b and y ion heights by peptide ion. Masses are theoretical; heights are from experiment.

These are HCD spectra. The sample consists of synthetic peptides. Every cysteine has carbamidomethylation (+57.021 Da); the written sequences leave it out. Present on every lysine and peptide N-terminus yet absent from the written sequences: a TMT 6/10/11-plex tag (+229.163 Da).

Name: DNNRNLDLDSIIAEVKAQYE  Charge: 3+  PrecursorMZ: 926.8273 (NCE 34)
148.060 / 40 y(1); 311.124 / 110 y(2); 345.197 / 130 b(1); 365.196 / 50 b(4)(2+);
422.217 / 50 b(5)(2+); 478.759 / 30 b(6)(2+); 536.273 / 749 b(7)(2+); 592.815 / 80 b(8)(2+);
650.328 / 999 b(9)(2+); 693.844 / 579 b(10)(2+); 750.386 / 350 b(11)(2+); 806.928 / 300 b(12)(2+);
842.447 / 160 b(13)(2+); 867.477 / 240 y(5); 906.968 / 240 b(14)(2+); 956.511 / 70 b(6);
966.546 / 150 y(6); 1071.538 / 70 b(7); 1095.588 / 150 y(7); 1135.131 / 40 b(16)(2+);
1166.625 / 220 y(8); 1279.710 / 100 y(9); 1299.649 / 70 b(9); 1386.681 / 30 b(10);
1479.826 / 60 y(11); 1499.765 / 30 b(11)

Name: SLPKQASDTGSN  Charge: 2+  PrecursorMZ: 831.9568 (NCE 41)
133.061 / 100 y(1); 220.093 / 70 y(2); 317.202 / 769 b(1); 430.286 / 629 b(2);
542.350 / 180 b(6)(2+); 585.866 / 110 b(7)(2+); 643.379 / 999 b(8)(2+); 693.903 / 110 b(9)(2+);
722.414 / 160 b(10)(2+); 765.930 / 90 b(11)(2+); 884.597 / 70 b(4); 1012.656 / 60 b(5);
1136.574 / 50 y(9); 1233.627 / 270 y(10); 1285.752 / 110 b(8); 1346.711 / 60 y(11)

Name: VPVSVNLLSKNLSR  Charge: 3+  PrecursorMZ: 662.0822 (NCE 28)
175.119 / 80 y(1); 262.151 / 20 y(2); 329.239 / 699 b(1); 467.288 / 10 y(6)(2+);
489.278 / 20 y(4); 523.830 / 10 y(7)(2+); 525.360 / 20 b(3); 580.372 / 10 y(8)(2+);
612.392 / 30 b(4); 637.393 / 30 y(9)(2+); 686.927 / 20 y(10)(2+); 711.460 / 20 b(5);
730.443 / 50 y(11)(2+); 748.484 / 30 b(10)(2+); 779.978 / 10 y(12)(2+); 805.506 / 10 b(11)(2+);
825.503 / 40 b(6); 828.504 / 999 y(13)(2+); 846.536 / 10 y(5); 862.048 / 20 b(12)(2+);
905.564 / 40 b(13)(2+); 933.568 / 30 y(6); 938.587 / 10 b(7); 1046.652 / 20 y(7)

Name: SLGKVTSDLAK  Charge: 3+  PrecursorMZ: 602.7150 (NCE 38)
317.202 / 162 b(1); 376.276 / 324 y(1); 422.786 / 149 b(4)(2+); 430.286 / 108 b(2);
447.313 / 203 y(2); 472.321 / 149 b(5)(2+); 487.308 / 67 b(3); 522.845 / 162 b(6)(2+);
560.397 / 486 y(3); 566.361 / 67 b(7)(2+); 623.874 / 999 b(8)(2+); 660.419 / 54 y(8)(2+);
675.424 / 81 y(4); 680.416 / 149 b(9)(2+); 688.929 / 135 y(9)(2+); 715.935 / 135 b(10)(2+);
745.471 / 149 y(10)(2+); 762.456 / 149 y(5); 844.566 / 27 b(4); 863.504 / 203 y(6);
962.572 / 81 y(7); 1246.741 / 40 b(8)

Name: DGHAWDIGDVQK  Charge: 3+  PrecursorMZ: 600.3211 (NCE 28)
252.671 / 20 y(2)(2+); 270.142 / 90 b(3)(2+); 302.205 / 20 y(3)(2+); 305.661 / 120 b(4)(2+);
376.276 / 180 y(1); 398.701 / 130 b(5)(2+); 444.771 / 30 y(6)(2+); 456.214 / 999 b(6)(2+);
504.334 / 380 y(2); 512.756 / 200 b(7)(2+); 539.278 / 80 b(3); 541.267 / 140 b(8)(2+);
595.324 / 40 y(8)(2+); 598.780 / 490 b(9)(2+); 603.403 / 170 y(3); 610.315 / 150 b(4);
648.315 / 100 b(10)(2+); 712.344 / 30 b(11)(2+); 718.430 / 110 y(4); 775.451 / 350 y(5);
796.394 / 20 b(5); 888.535 / 70 y(6); 911.421 / 70 b(6); 1003.562 / 60 y(7);
1024.505 / 10 b(7); 1196.553 / 20 b(9)

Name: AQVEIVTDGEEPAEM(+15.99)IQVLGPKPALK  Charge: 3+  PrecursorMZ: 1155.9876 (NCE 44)
301.207 / 500 b(1); 376.276 / 380 y(1); 429.266 / 909 b(2); 489.360 / 180 y(2);
528.334 / 500 b(3); 556.384 / 60 y(6)(2+); 560.397 / 60 y(3); 584.895 / 80 y(7)(2+);
641.437 / 40 y(8)(2+); 690.971 / 10 y(9)(2+); 770.461 / 999 b(5); 811.542 / 30 y(11)(2+);
869.529 / 569 b(6); 970.577 / 130 b(7); 1014.708 / 70 y(5); 1085.604 / 280 b(8);
1111.760 / 90 y(6); 1142.625 / 110 b(9); 1168.782 / 180 y(7); 1271.668 / 170 b(10);
1281.866 / 70 y(8); 1380.934 / 20 y(9); 1400.711 / 180 b(11)

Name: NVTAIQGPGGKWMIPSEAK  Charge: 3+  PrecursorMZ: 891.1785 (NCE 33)
344.213 / 416 b(1); 376.276 / 444 y(1); 443.282 / 222 b(2); 447.313 / 222 y(2);
544.329 / 278 b(3); 576.355 / 83 y(3); 615.366 / 472 b(4); 663.387 / 83 y(4);
728.450 / 278 b(5); 741.446 / 166 b(11)(2+); 760.440 / 999 y(5); 802.965 / 28 y(10)(2+);
834.485 / 194 b(12)(2+); 856.509 / 194 b(6); 880.003 / 83 y(12)(2+); 900.006 / 194 b(13)(2+);
908.513 / 111 y(13)(2+); 913.530 / 111 b(7); 956.548 / 83 b(14)(2+); 972.542 / 55 y(14)(2+);
1004.565 / 111 y(7); 1029.084 / 28 y(15)(2+); 1064.603 / 28 y(16)(2+); 1067.605 / 28 b(9);
1124.626 / 55 b(10); 1190.644 / 111 y(8)

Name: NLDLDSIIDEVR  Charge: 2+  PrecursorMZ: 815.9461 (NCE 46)
175.119 / 999 y(1); 274.187 / 909 y(2); 344.213 / 709 b(1); 403.230 / 609 y(3);
457.297 / 210 b(2); 518.257 / 80 y(4); 530.288 / 10 y(9)(2+); 572.324 / 849 b(3);
631.341 / 50 y(5); 685.408 / 140 b(4); 744.425 / 30 y(6); 800.435 / 609 b(5);
831.457 / 290 y(7); 887.467 / 320 b(6); 946.484 / 30 y(8); 1000.551 / 40 b(7);
1059.568 / 80 y(9); 1174.595 / 20 y(10); 1228.662 / 20 b(9)

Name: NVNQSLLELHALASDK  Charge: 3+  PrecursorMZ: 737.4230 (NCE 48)
344.213 / 799 b(1); 376.276 / 999 y(1); 443.282 / 579 b(2); 485.780 / 10 y(7)(2+);
491.303 / 140 y(2); 557.324 / 609 b(3); 578.335 / 310 y(3); 649.372 / 330 y(4);
685.383 / 519 b(4); 762.456 / 230 y(5); 772.415 / 829 b(5); 833.493 / 180 y(6);
884.494 / 30 y(14)(2+); 885.499 / 559 b(6); 998.583 / 230 b(7); 1083.636 / 10 y(8);
1127.626 / 250 b(8); 1240.710 / 40 b(9)